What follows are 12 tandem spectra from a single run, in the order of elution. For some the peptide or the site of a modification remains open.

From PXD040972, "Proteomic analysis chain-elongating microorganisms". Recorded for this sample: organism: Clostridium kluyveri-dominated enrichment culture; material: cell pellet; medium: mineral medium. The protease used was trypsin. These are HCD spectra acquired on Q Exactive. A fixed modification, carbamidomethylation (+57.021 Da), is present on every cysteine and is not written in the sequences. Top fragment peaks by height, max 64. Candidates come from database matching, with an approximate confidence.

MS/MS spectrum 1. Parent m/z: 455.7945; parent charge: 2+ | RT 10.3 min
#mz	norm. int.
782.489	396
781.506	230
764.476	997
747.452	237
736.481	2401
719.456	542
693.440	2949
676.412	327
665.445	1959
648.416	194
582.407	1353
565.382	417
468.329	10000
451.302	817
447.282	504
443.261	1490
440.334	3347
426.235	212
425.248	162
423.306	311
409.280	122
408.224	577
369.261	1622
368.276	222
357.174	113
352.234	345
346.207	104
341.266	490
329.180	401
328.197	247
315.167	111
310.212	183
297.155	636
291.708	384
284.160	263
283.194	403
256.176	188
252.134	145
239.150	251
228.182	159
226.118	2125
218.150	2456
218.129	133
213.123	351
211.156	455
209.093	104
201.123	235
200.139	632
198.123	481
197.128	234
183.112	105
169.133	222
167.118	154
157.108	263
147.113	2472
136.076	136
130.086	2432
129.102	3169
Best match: RVLVPQAK
Reliability: near certain
Other contenders: nothing close
Calculated monoisotopic mass: 909.5760 Da
Backbone bonds with an ion: 6 of 7
Residues whose order the peaks leave open: R1-V2
Labelled peaks:
468.329: b4
440.334: a4
129.102: y1-18
693.440: b6
147.113: y1
218.150: y2
130.086: y1-17
736.481: a7
226.118: int. PQ
665.445: a6
369.261: b3
443.261: y4
764.476: b7
451.302: b4-17
297.155: int. PQA
200.139: y2-18
447.282: p-17^2
341.266: a3
198.123: int. PQ-28
565.382: b5
283.194: b5^2
329.180: y3-17
352.234: b3-17
676.412: b6-17
239.150: b2-17
328.197: y3-18
747.452: b7-17
201.123: y2-17
197.128: int. VP
169.133: int. VP-28
426.235: y4-17
256.176: b2
310.212: int. LVP
425.248: y4-18
228.182: a2
409.280: int. VLVP
346.207: y3

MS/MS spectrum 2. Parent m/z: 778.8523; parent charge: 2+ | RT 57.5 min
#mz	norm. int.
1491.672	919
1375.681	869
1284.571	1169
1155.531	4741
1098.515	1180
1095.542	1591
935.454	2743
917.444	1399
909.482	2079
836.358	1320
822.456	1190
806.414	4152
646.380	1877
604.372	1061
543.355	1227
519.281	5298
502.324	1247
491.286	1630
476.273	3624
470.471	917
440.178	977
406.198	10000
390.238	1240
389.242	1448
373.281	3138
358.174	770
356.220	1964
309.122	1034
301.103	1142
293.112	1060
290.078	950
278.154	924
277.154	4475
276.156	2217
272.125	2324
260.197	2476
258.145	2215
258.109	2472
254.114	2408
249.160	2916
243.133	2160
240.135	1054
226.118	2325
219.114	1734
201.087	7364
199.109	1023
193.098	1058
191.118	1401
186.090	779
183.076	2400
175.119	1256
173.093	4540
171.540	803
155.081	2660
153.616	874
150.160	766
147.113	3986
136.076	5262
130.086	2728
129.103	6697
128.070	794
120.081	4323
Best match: EAAEGYECGLSIEK via the M+1 peak
Reliability: near certain
Other contenders: nothing close
Calculated monoisotopic mass: 1554.6872 Da
Backbone bonds with an ion: 11 of 13
Residues whose order the peaks leave open: E1-A2, G9-L10
Labelled peaks:
201.087: b2
129.103: y1-18
136.076: imm. Y
1155.531: y10
173.093: a2
806.414: y7
147.113: y1
476.273: y4
935.454: y8
130.086: y1-17
258.109: int. AEG
254.114: b3-18
183.076: b2-18
272.125: b3
276.156: y2
258.145: y2-18
243.133: int. IE
646.380: y6
389.242: y3
917.444: y8-18
1098.515: y9
1284.571: y11
293.112: int. YE
440.178: b5-18

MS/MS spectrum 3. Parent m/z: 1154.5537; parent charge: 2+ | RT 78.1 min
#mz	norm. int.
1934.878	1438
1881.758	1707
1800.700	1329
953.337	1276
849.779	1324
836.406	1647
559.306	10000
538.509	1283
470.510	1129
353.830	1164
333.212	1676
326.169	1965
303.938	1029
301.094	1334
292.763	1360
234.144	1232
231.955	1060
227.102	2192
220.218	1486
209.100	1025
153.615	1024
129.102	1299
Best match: AGVEEGM(+15.99)GPGGGTAYVNAIPEVSK via the M+2 peak
Reliability: toss-up
Other contenders: nothing close
Labelled peaks:
559.306: y5
326.169: int. PEV
333.212: y3
129.102: y1-18
234.144: y2

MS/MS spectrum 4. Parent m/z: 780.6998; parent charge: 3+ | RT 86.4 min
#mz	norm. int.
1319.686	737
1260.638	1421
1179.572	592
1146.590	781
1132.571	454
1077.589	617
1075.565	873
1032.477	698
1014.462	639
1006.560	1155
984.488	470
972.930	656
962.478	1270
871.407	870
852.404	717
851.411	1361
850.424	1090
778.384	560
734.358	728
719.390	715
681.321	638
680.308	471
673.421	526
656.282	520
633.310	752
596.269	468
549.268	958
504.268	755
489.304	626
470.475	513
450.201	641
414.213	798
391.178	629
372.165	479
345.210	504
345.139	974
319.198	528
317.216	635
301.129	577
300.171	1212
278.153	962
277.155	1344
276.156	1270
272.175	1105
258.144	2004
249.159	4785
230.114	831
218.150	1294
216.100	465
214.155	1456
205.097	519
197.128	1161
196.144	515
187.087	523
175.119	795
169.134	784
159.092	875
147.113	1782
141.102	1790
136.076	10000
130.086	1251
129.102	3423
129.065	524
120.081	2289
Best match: LYTQDFSSEHFIHTELDEK via the M+1 peak
Reliability: near certain
Other contenders: nothing close
Calculated monoisotopic mass: 2338.0754 Da
Backbone bonds with an ion: 9 of 18
Residues whose order the peaks leave open: L1-Y2, T3-F11
Labelled peaks:
136.076: imm. Y
249.159: a2
129.102: y1-18
120.081: imm. F
258.144: y2-18
147.113: y1
277.155: b2
276.156: y2
130.086: y1-17
345.139: int. TQD
871.407: y7
230.114: int. TQ
504.268: y4
633.310: y5
734.358: y6
1032.477: b17^2
972.930: y16-17^2
391.178: y3
187.087: y3-18^2
984.488: y8

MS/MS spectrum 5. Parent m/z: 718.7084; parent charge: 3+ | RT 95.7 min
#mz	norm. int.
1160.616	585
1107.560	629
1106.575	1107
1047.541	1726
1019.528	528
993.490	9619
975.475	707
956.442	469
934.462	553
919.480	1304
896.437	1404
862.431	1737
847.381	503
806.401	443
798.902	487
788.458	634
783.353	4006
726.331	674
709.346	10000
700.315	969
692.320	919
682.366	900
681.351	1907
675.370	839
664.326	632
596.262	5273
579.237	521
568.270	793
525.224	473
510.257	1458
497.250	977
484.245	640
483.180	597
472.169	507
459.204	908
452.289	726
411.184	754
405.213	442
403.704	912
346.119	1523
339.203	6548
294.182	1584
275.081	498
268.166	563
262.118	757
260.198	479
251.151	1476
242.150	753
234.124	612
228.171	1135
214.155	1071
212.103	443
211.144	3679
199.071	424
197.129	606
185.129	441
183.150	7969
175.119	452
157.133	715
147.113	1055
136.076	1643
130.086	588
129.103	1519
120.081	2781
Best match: LHCNAIPIQIPIGSESEFK via the M+1 peak
Reliability: near certain
Other contenders: nothing close
Calculated monoisotopic mass: 2152.0987 Da
Backbone bonds with an ion: 15 of 18
Residues whose order the peaks leave open: L1-H2, S14-E15, S16-E17
Labelled peaks:
709.346: b6
993.490: y9
183.150: int. IP-28
339.203: int. PIQ
596.262: b5
783.353: y7
211.144: int. IP
120.081: imm. F
681.351: a6
1047.541: b9
294.182: y2
346.119: int. CNA
129.103: y1-18
251.151: b2
510.257: y4
896.437: y8
919.480: b8
1106.575: y10
214.155: int. IQ-28
147.113: y1
497.250: y9^2
692.320: b6-17
403.704: b7^2
459.204: int. CNAI
568.270: a5
411.184: b3
242.150: int. IQ
452.289: int. IPIQ
157.133: int. AI-28
975.475: y9-18
726.331: y6
483.180: int. HCNA
130.086: y1-17
1160.616: b10
268.166: int. PIG
579.237: b5-17
275.081: int. CN
525.224: b4
806.401: b7
405.213: y3-18
185.129: int. AI

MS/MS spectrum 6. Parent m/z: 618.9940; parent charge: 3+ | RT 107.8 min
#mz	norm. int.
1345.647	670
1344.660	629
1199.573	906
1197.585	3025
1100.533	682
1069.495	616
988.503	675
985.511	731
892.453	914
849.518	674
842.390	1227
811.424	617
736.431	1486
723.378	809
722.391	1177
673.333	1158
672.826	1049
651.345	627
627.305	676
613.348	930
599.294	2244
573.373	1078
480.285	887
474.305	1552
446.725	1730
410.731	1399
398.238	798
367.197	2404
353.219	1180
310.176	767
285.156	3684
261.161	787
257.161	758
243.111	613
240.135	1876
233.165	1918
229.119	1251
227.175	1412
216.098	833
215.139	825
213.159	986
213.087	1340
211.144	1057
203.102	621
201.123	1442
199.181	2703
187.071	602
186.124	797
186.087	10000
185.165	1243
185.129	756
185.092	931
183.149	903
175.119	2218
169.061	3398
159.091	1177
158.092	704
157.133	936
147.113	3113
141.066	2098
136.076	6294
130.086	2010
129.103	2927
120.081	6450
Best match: ANVLIFPDIQAGNIGYK and a sodium ion in place of a proton (+21.982 Da), position not fixed by the fragments
Reliability: very likely
Other contenders: nothing close
Labelled peaks:
186.087: b2
120.081: imm. F
136.076: imm. Y
285.156: b3
169.061: b2-17
147.113: y1
1197.585: y11
129.103: y1-18
199.181: int. LI-28
367.197: y3
599.294: y11^2
130.086: y1-17
233.165: int. IF-28
227.175: int. LI
185.165: int. VL-28
722.391: y7
673.333: y12^2 iso1
672.826: y12^2
213.159: int. VL
892.453: b8
480.285: y4
398.238: b4
261.161: int. IF
310.176: y2
257.161: a3
158.092: a2
1100.533: y10
988.503: b9-17
1344.660: y12
651.345: y6
243.111: int. AGN

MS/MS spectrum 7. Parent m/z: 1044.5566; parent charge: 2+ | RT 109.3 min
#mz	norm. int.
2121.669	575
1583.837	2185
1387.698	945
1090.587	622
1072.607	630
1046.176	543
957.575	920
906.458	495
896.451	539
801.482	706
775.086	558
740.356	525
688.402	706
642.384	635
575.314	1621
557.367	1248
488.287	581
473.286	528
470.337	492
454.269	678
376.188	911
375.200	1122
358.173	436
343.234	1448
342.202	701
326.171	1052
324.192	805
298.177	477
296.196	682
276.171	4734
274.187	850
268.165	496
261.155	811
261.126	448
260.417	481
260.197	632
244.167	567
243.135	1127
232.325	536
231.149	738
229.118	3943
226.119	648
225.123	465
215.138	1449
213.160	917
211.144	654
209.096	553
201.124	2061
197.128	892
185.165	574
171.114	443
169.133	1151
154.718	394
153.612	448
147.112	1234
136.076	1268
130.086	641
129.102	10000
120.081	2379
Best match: VEFKPVEWDGVILSLNNK via the M+1 peak
Reliability: near certain
Other contenders: nothing close
Calculated monoisotopic mass: 2086.1099 Da
Backbone bonds with an ion: 13 of 17
Residues whose order the peaks leave open: V1-E2, P5-V6, E7-W8, G10-V11
Labelled peaks:
129.102: y1-18
229.118: b2
120.081: imm. F
1583.837: y14
201.124: a2
575.314: y5
147.112: y1
375.200: y3
326.171: int. PVE
1387.698: y12
957.575: y9
376.188: b3
261.155: y2
688.402: y6
801.482: y7
454.269: int. KPVE
130.086: y1-17
1072.607: y10
488.287: y4
358.173: b3-18

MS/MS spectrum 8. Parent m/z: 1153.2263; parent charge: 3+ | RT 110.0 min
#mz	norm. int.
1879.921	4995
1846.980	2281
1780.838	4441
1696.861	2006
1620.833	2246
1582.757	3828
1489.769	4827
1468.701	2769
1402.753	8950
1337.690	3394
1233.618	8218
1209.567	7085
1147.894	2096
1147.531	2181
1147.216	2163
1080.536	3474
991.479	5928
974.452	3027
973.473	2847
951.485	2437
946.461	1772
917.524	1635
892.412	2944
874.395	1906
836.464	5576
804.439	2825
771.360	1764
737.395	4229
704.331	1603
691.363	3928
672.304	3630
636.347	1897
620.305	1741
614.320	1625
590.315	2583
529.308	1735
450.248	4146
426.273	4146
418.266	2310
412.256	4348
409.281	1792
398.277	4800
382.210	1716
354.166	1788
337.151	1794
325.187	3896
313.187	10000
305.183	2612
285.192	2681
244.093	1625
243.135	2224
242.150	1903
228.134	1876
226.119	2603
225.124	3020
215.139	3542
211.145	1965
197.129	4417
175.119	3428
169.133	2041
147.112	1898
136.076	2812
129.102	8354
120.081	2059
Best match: ELENKYDVPVQTMDVLNMKEEDVTSVFQR via the M+1 peak
Reliability: near certain
Other contenders: nothing close
Calculated monoisotopic mass: 3455.6589 Da
Backbone bonds with an ion: 15 of 28
Residues whose order the peaks leave open: E1-L2, E3-K5, Y6-D7, P9-L16, S25-V26, F27-Q28
Labelled peaks:
1233.618: y21^2
1209.567: y10
991.479: b8
836.464: y7
197.129: int. VP
737.395: y6
450.248: y3
325.187: int. PVQ
1582.757: y13
672.304: int. PVQTMD
215.139: a2
1080.536: y9
175.119: y1
1337.690: y11
974.452: b8-17
225.124: b2-18
892.412: b7
973.473: b8-18
136.076: imm. Y
1468.701: y12
951.485: y8
243.135: b2
1147.216: p-17^3
120.081: imm. F
169.133: int. VP-28
874.395: b7-18
636.347: y5
228.134: int. VQ
354.166: b3-18
946.461: y16-18^2
244.093: int. EN
614.320: b5

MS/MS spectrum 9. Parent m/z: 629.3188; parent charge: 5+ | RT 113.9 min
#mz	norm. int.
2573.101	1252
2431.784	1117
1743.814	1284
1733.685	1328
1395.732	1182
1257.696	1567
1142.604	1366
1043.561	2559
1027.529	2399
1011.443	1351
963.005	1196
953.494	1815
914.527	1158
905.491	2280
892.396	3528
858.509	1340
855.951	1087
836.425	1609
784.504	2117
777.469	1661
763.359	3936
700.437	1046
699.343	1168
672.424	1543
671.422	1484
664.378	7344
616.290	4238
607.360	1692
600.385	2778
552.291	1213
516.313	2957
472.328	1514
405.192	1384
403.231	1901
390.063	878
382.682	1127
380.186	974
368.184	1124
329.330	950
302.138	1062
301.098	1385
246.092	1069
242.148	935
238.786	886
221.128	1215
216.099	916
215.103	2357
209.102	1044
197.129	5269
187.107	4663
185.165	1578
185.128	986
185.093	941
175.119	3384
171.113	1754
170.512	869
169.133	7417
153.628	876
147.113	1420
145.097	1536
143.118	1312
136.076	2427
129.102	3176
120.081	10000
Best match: M(+15.99)TRPNFEPVMNTAELHTIEHLGATFLR via the M+1 peak
Reliability: very likely
Other contenders: nothing close
Calculated monoisotopic mass: 3140.5536 Da
Backbone bonds with an ion: 12 of 26
Residues whose order the peaks leave open: M1-R3, P4-N5, P8-V9, M10-H16, T17-I18, A23-L26
Labelled peaks:
120.081: imm. F
664.378: y6
616.290: b5
763.359: b6
892.396: b7
175.119: y1
1043.561: y9
1027.529: y18^2
953.494: y17-17^2
607.360: y5
777.469: y7
1257.696: y11
405.192: b3
552.291: b5-64
914.527: y8
302.138: int. TAE
185.093: b2-64
242.148: int. LGA

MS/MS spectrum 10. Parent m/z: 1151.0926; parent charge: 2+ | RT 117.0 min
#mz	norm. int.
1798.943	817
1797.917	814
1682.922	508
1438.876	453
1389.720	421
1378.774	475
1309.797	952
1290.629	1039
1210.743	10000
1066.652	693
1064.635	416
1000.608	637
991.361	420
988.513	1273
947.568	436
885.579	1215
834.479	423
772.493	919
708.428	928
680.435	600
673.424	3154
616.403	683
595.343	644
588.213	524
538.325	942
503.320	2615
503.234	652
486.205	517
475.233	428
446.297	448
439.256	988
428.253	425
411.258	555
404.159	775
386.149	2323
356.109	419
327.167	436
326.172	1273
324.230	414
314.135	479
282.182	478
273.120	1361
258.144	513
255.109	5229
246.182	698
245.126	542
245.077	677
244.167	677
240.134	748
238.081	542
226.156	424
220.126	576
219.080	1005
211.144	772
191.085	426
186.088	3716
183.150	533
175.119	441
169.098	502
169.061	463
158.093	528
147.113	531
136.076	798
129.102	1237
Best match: NASMVDEDEVPLDIVGIGSIVK via the M+1 peak
Reliability: near certain
Other contenders: nothing close
Calculated monoisotopic mass: 2299.1617 Da
Backbone bonds with an ion: 16 of 21
Residues whose order the peaks leave open: N1-A2, E7-E9, P11-L12, S19-I20
Labelled peaks:
1210.743: y12
255.109: b3-18
186.088: b2
673.424: y7
503.320: y5
386.149: b4-18
273.120: b3
326.172: int. EVP
129.102: y1-18
885.579: y9
219.080: int. SM
439.256: int. EVPL
538.325: int. PLDIV
772.493: y8
404.159: b4
211.144: int. PL
240.134: int. IGS-18
246.182: y2
616.403: y6
245.077: int. DE
503.234: b5
595.343: int. PLDIVG
1000.608: y10
245.126: a3
183.150: int. PL-28
147.113: y1
158.093: a2
486.205: b5-17
258.144: int. IGS
1682.922: y16
169.061: b2-17
446.297: y4
475.233: a5
191.085: int. SM-28
991.361: b9

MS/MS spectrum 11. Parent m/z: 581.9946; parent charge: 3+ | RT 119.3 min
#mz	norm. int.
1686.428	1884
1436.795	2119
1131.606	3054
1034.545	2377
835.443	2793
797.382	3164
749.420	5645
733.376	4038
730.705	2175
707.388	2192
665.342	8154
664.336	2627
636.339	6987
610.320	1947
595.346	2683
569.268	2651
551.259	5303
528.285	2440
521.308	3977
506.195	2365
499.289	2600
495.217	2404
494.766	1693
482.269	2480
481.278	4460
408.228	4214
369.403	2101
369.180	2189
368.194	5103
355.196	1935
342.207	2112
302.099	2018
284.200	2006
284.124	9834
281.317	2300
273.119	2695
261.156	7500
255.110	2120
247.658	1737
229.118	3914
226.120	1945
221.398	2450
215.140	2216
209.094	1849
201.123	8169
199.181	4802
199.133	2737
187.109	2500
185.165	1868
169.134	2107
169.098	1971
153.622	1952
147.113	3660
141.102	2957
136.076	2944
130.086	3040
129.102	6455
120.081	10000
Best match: ILGNTLPADVIDLFNK via the M+1 peak
Reliability: near certain
Other contenders: nothing close
Calculated monoisotopic mass: 1741.9614 Da
Backbone bonds with an ion: 11 of 15
Residues whose order the peaks leave open: I1-G3, N4-T5, D9-V10
Labelled peaks:
120.081: imm. F
284.124: int. PAD
261.156: y2
636.339: y5
129.102: y1-18
749.420: y6
199.181: a2
481.278: b5-18
408.228: y3
521.308: y4
147.113: y1
1131.606: y10
130.086: y1-17
273.119: int. GNT
595.346: b6-17
499.289: b5
482.269: y8^2
1034.545: y9
255.110: int. GNT-18
284.200: b3

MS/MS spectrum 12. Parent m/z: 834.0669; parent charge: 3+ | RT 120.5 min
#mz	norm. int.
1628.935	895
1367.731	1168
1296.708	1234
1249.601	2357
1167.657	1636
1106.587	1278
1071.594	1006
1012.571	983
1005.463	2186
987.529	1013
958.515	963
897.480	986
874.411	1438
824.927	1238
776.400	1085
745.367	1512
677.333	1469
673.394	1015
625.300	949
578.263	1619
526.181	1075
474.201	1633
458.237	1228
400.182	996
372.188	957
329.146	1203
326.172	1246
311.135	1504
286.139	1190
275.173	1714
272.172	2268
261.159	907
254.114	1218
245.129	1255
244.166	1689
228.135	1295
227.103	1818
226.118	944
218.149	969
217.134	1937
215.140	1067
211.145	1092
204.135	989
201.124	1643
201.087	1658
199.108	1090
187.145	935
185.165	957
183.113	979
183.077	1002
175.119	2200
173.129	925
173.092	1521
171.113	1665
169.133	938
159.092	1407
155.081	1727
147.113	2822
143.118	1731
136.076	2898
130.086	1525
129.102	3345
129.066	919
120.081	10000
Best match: AGDGVVLASDAFFPFNDVVCEAAK via the M+1 peak
Reliability: very likely
Other contenders: nothing close
Calculated monoisotopic mass: 2498.1788 Da
Backbone bonds with an ion: 9 of 23
Residues whose order the peaks leave open: A1-G2, D3-V5, V6-F13, P14-F15, N16-D17, C20-A22
Labelled peaks:
120.081: imm. F
129.102: y1-18
147.113: y1
1249.601: y11
1005.463: y9
201.124: y2-17
474.201: int. PFND
578.263: y5
130.086: y1-17
677.333: y6
874.411: y8-17
329.146: int. NDV
776.400: y7
400.182: b5
218.149: y2
372.188: a5
625.300: y11^2
129.066: b2